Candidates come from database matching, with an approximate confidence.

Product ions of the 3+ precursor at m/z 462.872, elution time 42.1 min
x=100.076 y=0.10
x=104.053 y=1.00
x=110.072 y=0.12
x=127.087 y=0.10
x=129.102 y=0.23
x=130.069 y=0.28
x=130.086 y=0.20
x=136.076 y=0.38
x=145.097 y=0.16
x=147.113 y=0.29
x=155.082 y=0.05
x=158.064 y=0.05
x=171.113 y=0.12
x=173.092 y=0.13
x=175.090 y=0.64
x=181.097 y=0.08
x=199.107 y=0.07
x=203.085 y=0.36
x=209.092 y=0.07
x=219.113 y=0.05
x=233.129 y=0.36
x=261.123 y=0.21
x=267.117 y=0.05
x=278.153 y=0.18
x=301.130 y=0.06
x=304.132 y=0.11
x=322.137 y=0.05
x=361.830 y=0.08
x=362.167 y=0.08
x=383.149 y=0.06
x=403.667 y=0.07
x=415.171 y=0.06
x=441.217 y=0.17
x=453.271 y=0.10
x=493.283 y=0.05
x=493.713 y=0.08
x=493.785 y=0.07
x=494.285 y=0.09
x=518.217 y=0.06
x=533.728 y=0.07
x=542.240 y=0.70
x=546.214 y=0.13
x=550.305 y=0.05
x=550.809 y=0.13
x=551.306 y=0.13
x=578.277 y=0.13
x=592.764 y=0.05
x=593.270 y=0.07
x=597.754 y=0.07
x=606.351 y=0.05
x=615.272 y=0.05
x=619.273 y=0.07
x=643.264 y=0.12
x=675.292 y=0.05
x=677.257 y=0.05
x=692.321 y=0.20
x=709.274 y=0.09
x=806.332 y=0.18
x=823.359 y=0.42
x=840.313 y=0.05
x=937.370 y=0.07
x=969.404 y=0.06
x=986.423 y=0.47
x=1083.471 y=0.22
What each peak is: 147.113 is y1+, 278.153 is y2+, 441.217 is y3+, 578.277 is y4+, 692.321 is y5+, 823.359 is y6+, 986.423 is y7+, 493.713 is y7++, 1083.471 is y8+, 542.240 is y8++, 361.830 is y8+++, 592.764 is y9++, 203.085 is b2+, 304.132 is b3+, 129.102 is y1-H2O+, 130.086 is y1-NH3+, 261.123 is y2-NH3+, 675.292 is y5-NH3+, 806.332 is y6-NH3+, 403.667 is y6-NH3++, 969.404 is y7-NH3+, 533.728 is y8-NH3++, 619.273 is y10-H2O++, 175.090 is a2+, 145.097 is int. AT-CO, 155.082 is int. AT-H2O, 171.113 is int. TP-CO, 173.092 is int. AT, 181.097 is int. TP-H2O, 199.107 is int. TP, 301.130 is int. HY, 383.149 is int. MNH, 415.171 is int. NHY, 546.214 is int. YMNH, 643.264 is int. PYMNH, 104.053 is M immonium, 110.072 is H immonium, 136.076 is Y immonium, 362.167 is y8+++ 13C, 593.270 is y9++ 13C
Top candidate: MATPYMNHYMK, high
Modifications: none
Formula: C61H91N15O16S3
Species: Homo sapiens
Precursor neutral mass: 1385.594 Da

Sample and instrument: Derived from Homo sapiens. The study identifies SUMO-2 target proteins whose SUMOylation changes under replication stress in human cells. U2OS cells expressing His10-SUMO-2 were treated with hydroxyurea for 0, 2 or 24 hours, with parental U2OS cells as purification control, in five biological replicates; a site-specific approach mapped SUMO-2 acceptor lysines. Recorded for this sample: strain: U2OS; treatment: untreated; time: 0 h; extract: His10-SUMO-2 conjugate purification (denaturing). Digestion: trypsin. Precursors were fragmented using HCD.